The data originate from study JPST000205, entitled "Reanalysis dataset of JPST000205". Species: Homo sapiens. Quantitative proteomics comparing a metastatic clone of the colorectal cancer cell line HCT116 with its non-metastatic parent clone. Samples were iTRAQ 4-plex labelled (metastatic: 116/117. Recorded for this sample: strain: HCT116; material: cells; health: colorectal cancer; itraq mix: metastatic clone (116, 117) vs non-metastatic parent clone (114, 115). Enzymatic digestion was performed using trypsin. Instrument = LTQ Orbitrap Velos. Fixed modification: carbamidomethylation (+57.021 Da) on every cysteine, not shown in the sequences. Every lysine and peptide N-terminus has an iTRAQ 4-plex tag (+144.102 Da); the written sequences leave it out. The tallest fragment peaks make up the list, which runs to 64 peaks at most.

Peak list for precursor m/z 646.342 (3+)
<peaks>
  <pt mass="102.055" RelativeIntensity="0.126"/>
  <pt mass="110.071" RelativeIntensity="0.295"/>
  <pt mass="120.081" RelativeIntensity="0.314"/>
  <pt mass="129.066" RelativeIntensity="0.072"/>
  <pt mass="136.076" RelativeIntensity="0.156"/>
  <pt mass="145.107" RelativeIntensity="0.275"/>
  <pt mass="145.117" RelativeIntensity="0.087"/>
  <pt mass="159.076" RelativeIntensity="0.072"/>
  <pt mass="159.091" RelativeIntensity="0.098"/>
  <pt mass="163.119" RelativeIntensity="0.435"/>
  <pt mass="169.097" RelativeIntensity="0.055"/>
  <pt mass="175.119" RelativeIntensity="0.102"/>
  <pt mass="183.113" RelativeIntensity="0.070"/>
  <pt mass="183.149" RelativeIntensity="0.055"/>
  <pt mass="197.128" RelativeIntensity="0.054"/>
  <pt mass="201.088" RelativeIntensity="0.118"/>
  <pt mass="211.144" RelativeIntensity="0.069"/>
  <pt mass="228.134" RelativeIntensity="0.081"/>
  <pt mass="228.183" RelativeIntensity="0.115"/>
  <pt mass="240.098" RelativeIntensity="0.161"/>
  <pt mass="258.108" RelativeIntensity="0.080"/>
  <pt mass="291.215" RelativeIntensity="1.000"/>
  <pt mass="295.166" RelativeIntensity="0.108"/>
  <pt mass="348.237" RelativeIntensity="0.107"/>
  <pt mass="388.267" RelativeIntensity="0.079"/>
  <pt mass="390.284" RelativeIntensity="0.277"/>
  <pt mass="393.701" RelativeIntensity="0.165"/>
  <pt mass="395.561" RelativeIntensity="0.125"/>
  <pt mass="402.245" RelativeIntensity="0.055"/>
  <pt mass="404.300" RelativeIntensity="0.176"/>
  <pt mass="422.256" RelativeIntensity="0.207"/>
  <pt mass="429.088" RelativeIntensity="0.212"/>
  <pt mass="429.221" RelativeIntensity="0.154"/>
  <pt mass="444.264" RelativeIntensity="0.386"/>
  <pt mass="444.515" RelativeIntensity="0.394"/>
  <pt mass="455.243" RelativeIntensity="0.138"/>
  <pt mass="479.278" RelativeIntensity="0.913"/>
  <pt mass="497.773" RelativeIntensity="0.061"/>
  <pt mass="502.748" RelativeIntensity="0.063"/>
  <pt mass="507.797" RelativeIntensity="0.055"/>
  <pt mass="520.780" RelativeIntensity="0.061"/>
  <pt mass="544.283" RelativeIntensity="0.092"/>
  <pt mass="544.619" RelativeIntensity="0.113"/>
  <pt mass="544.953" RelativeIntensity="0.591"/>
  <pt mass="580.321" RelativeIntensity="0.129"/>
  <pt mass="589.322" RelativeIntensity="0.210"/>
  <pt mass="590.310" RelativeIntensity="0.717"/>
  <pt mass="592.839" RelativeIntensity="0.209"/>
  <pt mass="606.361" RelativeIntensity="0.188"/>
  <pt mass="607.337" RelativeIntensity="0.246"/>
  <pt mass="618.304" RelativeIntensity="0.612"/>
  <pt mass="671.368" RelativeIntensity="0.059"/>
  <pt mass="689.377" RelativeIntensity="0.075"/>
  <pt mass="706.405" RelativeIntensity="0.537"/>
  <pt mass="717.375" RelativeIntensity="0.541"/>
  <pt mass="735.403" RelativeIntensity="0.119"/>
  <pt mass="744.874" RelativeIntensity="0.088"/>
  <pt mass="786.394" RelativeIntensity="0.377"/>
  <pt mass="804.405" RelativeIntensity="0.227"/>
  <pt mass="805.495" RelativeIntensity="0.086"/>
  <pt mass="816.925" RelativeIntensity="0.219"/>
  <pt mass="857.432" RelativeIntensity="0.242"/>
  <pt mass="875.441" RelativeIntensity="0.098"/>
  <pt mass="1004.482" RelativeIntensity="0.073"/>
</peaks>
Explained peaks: y1 +K = 291.215, y2 +M = 422.256, y3 +G = 479.278, y4 +Q = 607.337, y5 +V = 706.405, b2 +YF = 455.243, b3 +Y = 618.304, b4 +V = 717.375, b5 +S = 804.405, b6 +A = 875.441, b7 +E = 1004.482, y4-H2O = 589.322, y5-NH3 = 689.377, b5-H2O = 786.394, b6-H2O = 857.432, a3 = 590.310, internal-SA = 159.076, internal-AE = 201.088, internal-QV = 228.134, internal-EQ-H2O = 240.098, internal-EQ = 258.108, immonium E = 102.055, immonium F = 120.081, immonium Y = 136.076, cleaved tag = 145.107
Best match: YFYVSAEQVVQGMK
Confidence: near certain
Formula: C84[13C]6H137N19[15N]2O24S; Calculated mass: 1936.0008 Da; Intensity explained: 56%; Bond coverage: 11 of 13; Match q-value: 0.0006; Measured neutral mass: 1936.004 Da